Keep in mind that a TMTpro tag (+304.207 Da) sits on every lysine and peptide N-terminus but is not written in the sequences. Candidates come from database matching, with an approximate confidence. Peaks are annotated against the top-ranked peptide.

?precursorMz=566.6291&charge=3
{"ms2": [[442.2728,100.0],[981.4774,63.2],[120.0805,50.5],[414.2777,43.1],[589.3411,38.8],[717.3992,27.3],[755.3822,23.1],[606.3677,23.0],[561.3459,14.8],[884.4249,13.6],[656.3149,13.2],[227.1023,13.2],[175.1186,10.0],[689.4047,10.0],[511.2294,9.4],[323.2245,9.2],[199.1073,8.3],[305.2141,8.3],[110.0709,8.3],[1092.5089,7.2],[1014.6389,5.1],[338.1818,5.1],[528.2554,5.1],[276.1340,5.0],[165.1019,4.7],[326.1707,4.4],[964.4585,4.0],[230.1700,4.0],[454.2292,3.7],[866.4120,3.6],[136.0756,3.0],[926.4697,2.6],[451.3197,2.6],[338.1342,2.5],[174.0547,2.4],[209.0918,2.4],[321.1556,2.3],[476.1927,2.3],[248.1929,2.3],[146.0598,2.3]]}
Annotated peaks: y(1) 175.1186, y(2) 338.1818, y(3) 528.2554, y(4) 656.3149, y(5) 755.3822, y(6) 884.4249, y(7) 981.4774, b(1) 442.2728, b(2) 589.3411, b(3) 717.3992, y(2)-NH3 321.1556, y(3)-NH3 511.2294, y(6)-H2O 866.4120, y(7)-NH3 964.4585, y(8)-NH3 1092.5089, b(5)-NH3 926.4697, a(1) 414.2777, a(2) 561.3459, a(3) 689.4047, PE-CO internal 199.1073, PE-H2O internal 209.0918, PE internal 227.1023, FQ internal 276.1340, PEV internal 326.1707, QPEV internal 454.2292, imm H 110.0709, imm F 120.0805, imm Y 136.0756, whole tag 305.2141
Call: HFQPEVQW[Trp->Kynurenin]YR
Est. probability: 90%
Matched intensity: 89%; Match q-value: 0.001; Taxon: Mus musculus; Observed mass: 1696.865 Da; Order taken from the database: none

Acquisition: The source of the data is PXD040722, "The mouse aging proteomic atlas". The origin of the sample is Mus musculus. Experimental condition: strain: C57BL/6J; genotype: wild type; mixed in run: ages 6, 15, 24 and 30 months. Enzyme: trypsin. The mass spectrometer used for acquisition was Orbitrap Fusion Lumos.